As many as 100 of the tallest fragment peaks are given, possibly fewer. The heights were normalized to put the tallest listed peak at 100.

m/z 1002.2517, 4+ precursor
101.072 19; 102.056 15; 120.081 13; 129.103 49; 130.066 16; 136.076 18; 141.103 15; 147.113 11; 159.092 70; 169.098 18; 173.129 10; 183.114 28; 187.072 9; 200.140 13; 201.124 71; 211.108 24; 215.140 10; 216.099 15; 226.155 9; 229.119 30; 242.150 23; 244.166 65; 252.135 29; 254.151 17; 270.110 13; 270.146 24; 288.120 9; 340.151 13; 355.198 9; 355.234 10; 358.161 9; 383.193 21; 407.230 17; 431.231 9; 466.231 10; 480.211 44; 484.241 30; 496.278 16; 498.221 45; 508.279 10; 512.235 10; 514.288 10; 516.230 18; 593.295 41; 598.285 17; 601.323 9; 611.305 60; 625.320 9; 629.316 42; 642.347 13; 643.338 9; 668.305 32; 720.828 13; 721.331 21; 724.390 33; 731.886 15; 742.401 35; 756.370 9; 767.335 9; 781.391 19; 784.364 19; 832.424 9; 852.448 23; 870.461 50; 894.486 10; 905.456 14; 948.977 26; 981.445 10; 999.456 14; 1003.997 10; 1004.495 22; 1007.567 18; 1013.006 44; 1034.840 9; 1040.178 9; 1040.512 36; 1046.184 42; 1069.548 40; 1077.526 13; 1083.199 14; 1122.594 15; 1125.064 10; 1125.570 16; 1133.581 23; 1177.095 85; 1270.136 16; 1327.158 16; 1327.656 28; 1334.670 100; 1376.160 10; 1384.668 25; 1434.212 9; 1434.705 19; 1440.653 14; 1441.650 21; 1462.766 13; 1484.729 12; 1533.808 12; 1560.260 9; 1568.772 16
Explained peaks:
m/z 147.113: y1+ +K
m/z 244.166: y2+ +P
m/z 407.230: y3+ +Y
m/z 508.279: y4+ +T
m/z 668.305: y5+ +C[Carbamidomethyl]
m/z 781.391: y6+ +I
m/z 894.486: y7+ +L
m/z 1007.567: y8+ +L
m/z 1122.594: y9+ +D
m/z 1334.670: y11+ +PD
m/z 1462.766: y12+ +K
m/z 731.886: y12++
m/z 1533.808: y13+ +A
m/z 905.456: y15++ +FE
m/z 948.977: y16++ +S
m/z 1013.006: y17++ +Q
m/z 1069.548: y18++ +I
m/z 1133.581: y19++ +Q
m/z 1177.095: y20++ +S
m/z 1270.136: y21++ +W
m/z 1327.158: y22++ +N
m/z 1384.668: y23++ +D
m/z 1434.212: y24++ +V
m/z 1484.729: y25++ +T
m/z 1568.772: y27++ +PA
m/z 1046.184: y27+++
m/z 229.119: b2+ +EV
m/z 358.161: b3+ +E
m/z 516.230: b5+ +GT
m/z 629.316: b6+ +L
m/z 742.401: b7+ +L
m/z 870.461: b8+ +Q
m/z 129.103: y1-H2O+
m/z 226.155: y2-H2O+
m/z 1003.997: y17-H2O++
m/z 1004.495: y17-NH3++
m/z 1125.064: y19-NH3++
m/z 1560.260: y27-NH3++
m/z 211.108: b2-H2O+
m/z 340.151: b3-H2O+
m/z 498.221: b5-H2O+
m/z 611.305: b6-H2O+
m/z 724.390: b7-H2O+
m/z 852.448: b8-H2O+
m/z 1327.656: b24-H2O++
m/z 102.056: a1+
m/z 201.124: a2+
m/z 601.323: a6+
m/z 141.103: internal PA-CO
m/z 169.098: internal PA
m/z 187.072: internal EG
m/z 200.140: internal AK
m/z 215.140: internal TL
m/z 216.099: internal SQ
m/z 242.150: internal LQ
m/z 252.135: internal PAT-H2O
m/z 270.110: internal EGT-H2O
m/z 270.146: internal PAT
m/z 288.120: internal EGT
m/z 355.234: internal LLQ
m/z 484.241: internal PATVD
m/z 598.285: internal PATVDN
m/z 101.072: immonium Q
m/z 120.081: immonium F
m/z 136.076: immonium Y
m/z 159.092: immonium W
m/z 1125.570: y19-NH3++ iso1
m/z 1434.705: y24++ iso1
Possible sequences:
* EVEGTLLQPATVDNWSQIQSFEAKPDDLLIC[Carbamidomethyl]TYPK | 99%
Modified residues: carbamidomethylation on C31 | Matched intensity: 77% | Bonds covered: 29 of 34 | Taxon: Homo sapiens | Precursor neutral mass: 4004.978 Da | Stretches of unproven order: E1-V2, G4-T5, P9-A10, F21-E22, P25-D26

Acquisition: Sample source (organism): Homo sapiens. Sample details: material: kidney tissue; method: LC-MS/MS, Q Exactive HF. Proteolytic enzyme: trypsin. The fragments were produced by HCD.